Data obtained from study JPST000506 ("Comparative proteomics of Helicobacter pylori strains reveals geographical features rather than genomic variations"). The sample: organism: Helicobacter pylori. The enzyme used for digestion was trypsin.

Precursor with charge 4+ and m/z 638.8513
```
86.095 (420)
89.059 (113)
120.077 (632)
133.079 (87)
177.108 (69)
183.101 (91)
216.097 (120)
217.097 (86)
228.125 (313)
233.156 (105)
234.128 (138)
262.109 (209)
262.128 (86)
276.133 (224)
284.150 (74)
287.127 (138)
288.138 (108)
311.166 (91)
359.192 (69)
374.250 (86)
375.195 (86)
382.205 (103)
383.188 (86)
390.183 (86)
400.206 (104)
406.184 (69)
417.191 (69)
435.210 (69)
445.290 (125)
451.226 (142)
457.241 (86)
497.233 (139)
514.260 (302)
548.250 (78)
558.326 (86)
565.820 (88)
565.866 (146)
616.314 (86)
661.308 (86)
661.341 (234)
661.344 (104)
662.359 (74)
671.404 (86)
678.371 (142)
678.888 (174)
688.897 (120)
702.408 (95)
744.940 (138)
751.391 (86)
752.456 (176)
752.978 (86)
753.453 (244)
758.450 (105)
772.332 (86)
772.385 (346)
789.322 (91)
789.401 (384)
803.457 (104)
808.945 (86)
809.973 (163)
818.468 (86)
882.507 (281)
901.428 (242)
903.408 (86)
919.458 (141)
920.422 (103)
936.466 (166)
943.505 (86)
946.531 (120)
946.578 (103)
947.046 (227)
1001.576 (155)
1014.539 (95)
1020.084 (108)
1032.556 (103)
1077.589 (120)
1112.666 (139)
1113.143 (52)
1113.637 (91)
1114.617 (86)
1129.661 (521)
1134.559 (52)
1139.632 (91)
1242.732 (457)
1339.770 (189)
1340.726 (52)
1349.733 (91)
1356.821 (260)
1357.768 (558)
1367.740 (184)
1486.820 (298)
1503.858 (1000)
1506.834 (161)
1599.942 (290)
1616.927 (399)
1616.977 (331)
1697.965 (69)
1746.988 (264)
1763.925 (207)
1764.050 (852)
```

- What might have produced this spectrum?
  INTANFQFLFNLGLRMNLARAK
How sure: 0.99
Close rivals: n/a

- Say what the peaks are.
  [(86.10, "immonium L/I"), (311.17, "b3-H2O"), (374.25, "y3"), (382.21, "b4-H2O"), (383.19, "b4-NH3"), (445.29, "y4"), (497.23, "b5-NH3"), (514.26, "b5"), (661.34, "b6"), (678.89, "y12++"), (789.40, "b7"), (803.46, "y7"), (882.51, "y15++"), (936.47, "b8"), (946.53, "y16++"), (1020.08, "y17++"), (1129.66, "y10"), (1242.73, "y11"), (1339.77, "y12-NH3"), (1486.82, "y13-NH3"), (1503.86, "y13"), (1599.94, "y14-NH3"), (1616.93, "y14"), (1746.99, "y15-NH3")]

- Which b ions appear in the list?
  b5, b6, b7 and b8.

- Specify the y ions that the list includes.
  y3, y4, y7, y10, y11, y12, y13, y14, y15, y16 and y17.

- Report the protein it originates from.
  Adhesin-binding fucosylated histo-blood group antigen (babB, Q7WV76, Helicobacter pylori), residues 674 to 695; the same sequence is also encoded elsewhere (other genes: 1).

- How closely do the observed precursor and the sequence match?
  The m/z calculates to 638.8534, so the error is -3.3 ppm.